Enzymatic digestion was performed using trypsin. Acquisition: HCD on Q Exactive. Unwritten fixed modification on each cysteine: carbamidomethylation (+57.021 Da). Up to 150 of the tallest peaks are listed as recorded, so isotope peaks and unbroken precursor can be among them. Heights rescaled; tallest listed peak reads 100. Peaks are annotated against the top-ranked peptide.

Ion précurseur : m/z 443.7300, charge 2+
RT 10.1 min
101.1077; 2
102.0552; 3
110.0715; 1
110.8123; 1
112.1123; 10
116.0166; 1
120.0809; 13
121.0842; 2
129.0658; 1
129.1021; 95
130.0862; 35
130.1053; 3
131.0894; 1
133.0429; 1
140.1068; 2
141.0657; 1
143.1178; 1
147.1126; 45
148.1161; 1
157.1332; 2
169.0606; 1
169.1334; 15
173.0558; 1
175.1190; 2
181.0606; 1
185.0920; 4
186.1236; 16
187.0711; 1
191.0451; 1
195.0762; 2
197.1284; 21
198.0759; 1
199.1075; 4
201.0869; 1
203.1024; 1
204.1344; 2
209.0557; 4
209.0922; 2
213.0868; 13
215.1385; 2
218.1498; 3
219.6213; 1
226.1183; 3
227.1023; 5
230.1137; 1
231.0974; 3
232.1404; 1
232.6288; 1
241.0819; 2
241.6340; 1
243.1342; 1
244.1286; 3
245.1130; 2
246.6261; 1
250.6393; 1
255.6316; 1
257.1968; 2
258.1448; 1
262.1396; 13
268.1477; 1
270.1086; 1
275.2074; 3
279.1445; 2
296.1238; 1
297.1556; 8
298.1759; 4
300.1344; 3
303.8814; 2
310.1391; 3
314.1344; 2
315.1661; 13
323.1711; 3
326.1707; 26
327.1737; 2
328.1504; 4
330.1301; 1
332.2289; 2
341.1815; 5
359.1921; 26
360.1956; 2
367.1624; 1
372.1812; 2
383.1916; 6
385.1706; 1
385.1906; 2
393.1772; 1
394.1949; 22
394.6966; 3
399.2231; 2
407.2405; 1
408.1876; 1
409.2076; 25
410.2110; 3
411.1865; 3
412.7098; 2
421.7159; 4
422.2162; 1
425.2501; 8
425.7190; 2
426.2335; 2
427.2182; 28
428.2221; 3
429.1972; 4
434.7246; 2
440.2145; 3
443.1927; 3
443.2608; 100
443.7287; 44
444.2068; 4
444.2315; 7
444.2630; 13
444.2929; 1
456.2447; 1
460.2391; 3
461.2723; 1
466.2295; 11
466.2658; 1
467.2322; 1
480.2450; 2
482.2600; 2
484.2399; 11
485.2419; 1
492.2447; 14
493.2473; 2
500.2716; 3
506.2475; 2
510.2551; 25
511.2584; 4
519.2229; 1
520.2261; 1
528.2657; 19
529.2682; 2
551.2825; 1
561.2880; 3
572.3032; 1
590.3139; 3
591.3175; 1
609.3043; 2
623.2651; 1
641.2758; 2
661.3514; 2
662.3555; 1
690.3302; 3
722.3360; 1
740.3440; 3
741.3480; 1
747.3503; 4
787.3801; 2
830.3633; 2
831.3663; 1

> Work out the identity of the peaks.
147.1126 (y1), 262.1396 (y2), 359.1921 (y3), 456.2447 (y4), 215.1385 (b2), 528.2657 (b5), 740.3440 (b7), 129.1021 (y1-H2O), 130.0862 (y1-NH3), 244.1286 (y2-H2O), 245.1130 (y2-NH3), 341.1815 (y3-H2O), 219.6213 (y4-H2O++), 328.1504 (y6-NH3++), 197.1284 (b2-H2O), 510.2551 (b5-H2O), 722.3360 (b7-H2O), 500.2716 (a5), 434.7246 (precursor-H2O++), 443.7287 (precursor++), 296.1238 (int(SEP-H2O)), 310.1391 (int(PPD)), 314.1344 (int(SEP)), 411.1865 (int(SEPP)), 427.2182 (int(LSEP)), 101.1077 (immonium K), 102.0552 (immonium E), 130.1053 (y1-H2O iso1), 131.0894 (y1-NH3 iso1), 148.1161 (y1 iso1), 360.1956 (y3 iso1), 428.2221 (int(LSEP) iso1), 444.2315 (precursor++ iso1), 511.2584 (b5-H2O iso1), 529.2682 (b5 iso1), 741.3480 (b7 iso1)

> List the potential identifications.
TLSEPPDK
P(correct): 95%

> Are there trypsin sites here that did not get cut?
No site was missed.

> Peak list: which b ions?
b2, b5 and b7.

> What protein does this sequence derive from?
Zinc finger and BTB domain-containing protein 22 (ZBTB22, O15209), residues 363 to 370.

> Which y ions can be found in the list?
y1, y2, y3 and y4.